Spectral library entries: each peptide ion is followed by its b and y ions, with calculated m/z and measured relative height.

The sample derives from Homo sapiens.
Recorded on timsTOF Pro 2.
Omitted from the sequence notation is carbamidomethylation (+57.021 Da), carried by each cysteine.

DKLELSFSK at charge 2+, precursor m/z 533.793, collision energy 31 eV
244.129|698 <b2>
357.213|646 <b3>
381.213|689 <y3>
468.245|478 <y4>
486.256|233 <b4>
581.329|732 <y5>
599.340|344 <b5>
710.372|999 <y6>
823.456|396 <y7>
833.440|306 <b7>
920.472|409 <b8>

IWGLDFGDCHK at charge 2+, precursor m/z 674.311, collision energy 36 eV
300.171|195 <b2>
357.192|263 <b3>
444.202|291 <y3>
559.229|291 <y4>
585.303|365 <b5>
616.251|303 <y5>
732.372|291 <b6>
763.319|399 <y6>
878.346|665 <y7>
991.430|178 <y8>
1048.452|999 <y9>
1234.531|105 <y10>

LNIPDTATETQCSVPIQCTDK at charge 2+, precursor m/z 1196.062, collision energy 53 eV
341.218|811 <b3>
523.218|675 <y4>
651.277|292 <y5>
725.383|623 <b7>
826.430|383 <b8>
861.413|999 <y7>
955.473|136 <b9>
960.482|435 <y8>
1335.603|726 <y11>

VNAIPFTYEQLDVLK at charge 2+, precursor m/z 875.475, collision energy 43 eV
285.156|999 <b3>
398.240|557 <b4>
642.361|999 <b6>
715.435|678 <y6>
743.409|671 <b7>
844.477|785 <y7>
1007.541|321 <y8>
1108.589|849 <y9>
1255.657|364 <y10>
1352.710|335 <y11>

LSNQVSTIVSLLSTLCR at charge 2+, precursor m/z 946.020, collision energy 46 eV
443.225|692 <b4>
448.234|480 <y3>
542.293|336 <b5>
549.281|292 <y4>
636.313|317 <y5>
730.373|529 <b7>
749.397|490 <y6>
843.457|321 <b8>
862.482|45 <y7>
942.525|465 <b9>
949.514|623 <y8>
1029.557|302 <b10>
1048.582|999 <y9>
1161.666|396 <y10>
1262.714|588 <y11>
1349.746|302 <y12>

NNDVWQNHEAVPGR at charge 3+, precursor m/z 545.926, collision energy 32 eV
329.193|370 <y3>
344.120|307 <b3>
383.204|663 <y7++>
428.262|913 <y4>
443.188|202 <b4>
499.299|965 <y5>
597.294|749 <y10++>
628.341|999 <y6>
704.342|889 <y12++>
765.400|523 <y7>
879.443|672 <y8>
1007.502|428 <y9>
1193.581|110 <y10>

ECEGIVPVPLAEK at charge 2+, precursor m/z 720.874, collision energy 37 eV
276.155|330 <y2>
290.081|290 <b2>
347.193|250 <y3>
419.123|185 <b3>
460.277|155 <y4>
476.145|382 <b4>
557.329|767 <y5>
589.229|135 <b5>
688.297|112 <b6>
753.451|999 <y7>
785.350|106 <b7>
852.519|319 <y8>
965.603|374 <y9>
981.471|108 <b9>
1022.624|194 <y10>
1151.667|144 <y11>

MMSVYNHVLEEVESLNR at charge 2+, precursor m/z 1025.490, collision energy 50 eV
962.422|999 <b8>
975.474|762 <y8>
1075.506|855 <b9>
1088.558|550 <y9>
1187.627|626 <y10>
1324.686|356 <y11>
1438.729|229 <y12>